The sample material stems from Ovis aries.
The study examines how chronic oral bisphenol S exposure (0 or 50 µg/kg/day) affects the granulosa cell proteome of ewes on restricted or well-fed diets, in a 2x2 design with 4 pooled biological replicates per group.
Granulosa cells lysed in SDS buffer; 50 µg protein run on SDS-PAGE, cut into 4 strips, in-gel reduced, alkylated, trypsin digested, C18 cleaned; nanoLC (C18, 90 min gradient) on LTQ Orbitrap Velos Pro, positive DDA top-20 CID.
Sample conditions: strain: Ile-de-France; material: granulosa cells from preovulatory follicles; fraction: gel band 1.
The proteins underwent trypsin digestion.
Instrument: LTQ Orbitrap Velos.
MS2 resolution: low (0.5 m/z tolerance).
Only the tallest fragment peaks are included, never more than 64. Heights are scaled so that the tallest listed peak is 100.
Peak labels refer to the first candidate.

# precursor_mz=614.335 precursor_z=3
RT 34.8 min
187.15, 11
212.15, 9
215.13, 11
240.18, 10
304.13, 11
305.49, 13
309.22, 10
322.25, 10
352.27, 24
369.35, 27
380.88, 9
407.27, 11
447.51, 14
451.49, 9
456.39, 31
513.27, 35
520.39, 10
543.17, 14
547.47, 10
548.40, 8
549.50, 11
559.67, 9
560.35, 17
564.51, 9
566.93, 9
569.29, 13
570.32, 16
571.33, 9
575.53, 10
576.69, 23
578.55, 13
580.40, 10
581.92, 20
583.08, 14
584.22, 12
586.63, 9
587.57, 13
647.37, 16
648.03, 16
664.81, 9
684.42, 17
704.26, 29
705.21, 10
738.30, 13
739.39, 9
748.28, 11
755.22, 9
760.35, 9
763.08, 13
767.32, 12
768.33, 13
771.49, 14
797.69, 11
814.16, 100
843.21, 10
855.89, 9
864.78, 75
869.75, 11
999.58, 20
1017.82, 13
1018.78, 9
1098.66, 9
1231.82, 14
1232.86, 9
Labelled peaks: 369.35 (y3), 456.39 (y4), 513.27 (y5), 647.37 (y11++), 704.26 (y12++), 814.16 (y14++), 864.78 (y15++), 1231.82 (b10), 352.27 (y3-NH3), 520.39 (a5), 1232.86 (b10 13C)
Putative IDs:
#1 ITGYIIKYEKPGSPPR plus a sodium ion in place of a proton (+21.982 Da), site not determined	0.90